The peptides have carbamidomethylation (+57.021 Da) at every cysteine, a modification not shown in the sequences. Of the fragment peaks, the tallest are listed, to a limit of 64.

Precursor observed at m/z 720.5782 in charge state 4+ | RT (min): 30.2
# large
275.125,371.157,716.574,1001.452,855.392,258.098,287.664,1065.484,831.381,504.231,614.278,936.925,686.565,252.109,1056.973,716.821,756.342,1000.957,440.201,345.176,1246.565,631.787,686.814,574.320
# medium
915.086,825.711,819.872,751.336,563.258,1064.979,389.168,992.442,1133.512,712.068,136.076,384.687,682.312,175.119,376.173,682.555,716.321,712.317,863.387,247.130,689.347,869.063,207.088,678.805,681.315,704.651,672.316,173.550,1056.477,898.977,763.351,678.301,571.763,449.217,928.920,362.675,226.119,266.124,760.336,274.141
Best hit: HHNPQHQQYANYVHSFSDDGRWR 99%
Mods: none
Calculated mass: 2878.2821 Da
Precursor error: +0.6 ppm
Share of listed intensity explained: 66%
Bond coverage: 15 of 22
Observed mass: 2878.284 Da
Explained peaks:
immonium Y 136.076
y1 175.119
PQ internal 226.119
a2 247.130
HN internal 252.109
QH internal 266.124
b2 275.125
y4^2 287.664
y5^2 345.176
b3-18 371.157
b6^2 376.173
b3 389.168
b7^2 440.201
b8^2 504.231
y9^2 563.258
y4 574.320
b5 614.278
y10^2 631.787
y5-17 672.316
b11^2 678.301
b11^2 iso1 678.805
y11^2 681.315
y5 689.347
p-17^4 716.321
p-17^4 iso1 716.574
p-17^4 iso2 716.821
b6 751.336
y13^2 819.872
y14^2 855.392
y21^3 869.063
y15^2 936.925
y16-17^2 992.442
y16^2 1000.957
y16^2 iso1 1001.452
y17-17^2 1056.477
y17^2 1064.979
y17^2 iso1 1065.484
y18^2 1133.512

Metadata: Protein cleavage by trypsin. Recorded on Orbitrap Fusion.